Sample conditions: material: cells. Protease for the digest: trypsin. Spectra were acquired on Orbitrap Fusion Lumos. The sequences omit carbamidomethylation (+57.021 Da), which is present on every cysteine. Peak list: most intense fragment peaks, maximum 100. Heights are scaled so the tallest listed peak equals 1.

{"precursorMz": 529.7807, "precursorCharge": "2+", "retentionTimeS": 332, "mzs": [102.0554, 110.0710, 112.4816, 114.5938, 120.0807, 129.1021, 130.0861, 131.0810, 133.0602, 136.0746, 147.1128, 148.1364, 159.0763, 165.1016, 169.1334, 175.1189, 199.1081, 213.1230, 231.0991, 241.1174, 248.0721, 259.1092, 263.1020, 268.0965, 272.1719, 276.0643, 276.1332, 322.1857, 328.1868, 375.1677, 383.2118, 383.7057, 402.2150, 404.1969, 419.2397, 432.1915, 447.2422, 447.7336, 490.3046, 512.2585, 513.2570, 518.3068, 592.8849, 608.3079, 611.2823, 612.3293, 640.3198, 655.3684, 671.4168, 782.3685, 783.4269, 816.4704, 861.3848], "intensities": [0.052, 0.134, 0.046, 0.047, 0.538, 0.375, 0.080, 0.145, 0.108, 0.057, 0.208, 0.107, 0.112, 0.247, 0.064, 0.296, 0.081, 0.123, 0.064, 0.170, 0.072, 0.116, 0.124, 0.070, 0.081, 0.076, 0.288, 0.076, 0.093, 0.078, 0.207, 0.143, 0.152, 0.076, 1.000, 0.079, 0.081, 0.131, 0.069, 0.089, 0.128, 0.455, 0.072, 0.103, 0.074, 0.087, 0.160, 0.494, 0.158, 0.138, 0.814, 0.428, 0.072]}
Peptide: FQQHVPFR [99%]
PTMs: none
Chemical formula: C50H71N15O11
Calculated monoisotopic mass: 1057.5457 Da
Share of listed intensity explained: 54%
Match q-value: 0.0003
Precursor neutral mass: 1057.547 Da
Order not fixed by the main ion series: F1-Q2
Marked peaks: 175.1189: y1, 322.1857: y2, 419.2397: y3, 518.3068: y4, 655.3684: y5, 328.1868: y5++, 783.4269: y6, 276.1332: b2, 404.1969: b3, 640.3198: b5, 402.2150: y3-NH3, 383.7057: y6-NH3++, 447.7336: y7-NH3++, 259.1092: b2-NH3, 612.3293: a5, 110.0710: imm. H, 120.0807: imm. F